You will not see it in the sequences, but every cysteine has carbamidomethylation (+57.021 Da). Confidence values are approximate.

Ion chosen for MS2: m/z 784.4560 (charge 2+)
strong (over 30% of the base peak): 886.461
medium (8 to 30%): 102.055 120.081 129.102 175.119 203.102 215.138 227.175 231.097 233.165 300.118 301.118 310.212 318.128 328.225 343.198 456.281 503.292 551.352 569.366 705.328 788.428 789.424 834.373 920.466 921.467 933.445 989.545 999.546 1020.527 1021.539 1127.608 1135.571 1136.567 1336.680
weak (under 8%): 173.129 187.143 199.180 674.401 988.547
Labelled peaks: y1 +R 175.119 | y8 886.461 | y9 +L 999.546 | y10 +Q 1127.608 | b2 +II 227.175 | b3 +T 328.225 | b5 +IQ 569.366 | b3-H2O 310.212 | b5-H2O 551.352 | a2 199.180 | int(DTT-H2O) 300.118 | int(DTT) 318.128 | int(TIQ) 343.198 | int(ITIQ) 456.281
Proposed sequence: IITIQLPPDTTLSR
Assignment confidence: 0.99
Formula: C70H122N18O22; Monoisotopic mass: 1566.8981 Da; Precursor error: -0.4 ppm; Explained intensity: 42%; Bonds covered: 6 of 13; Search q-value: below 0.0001; Precursor neutral mass: 1566.897 Da

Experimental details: Proteolytic enzyme: trypsin. Which instrument and fragmentation? Orbitrap Exploris 480 and HCD.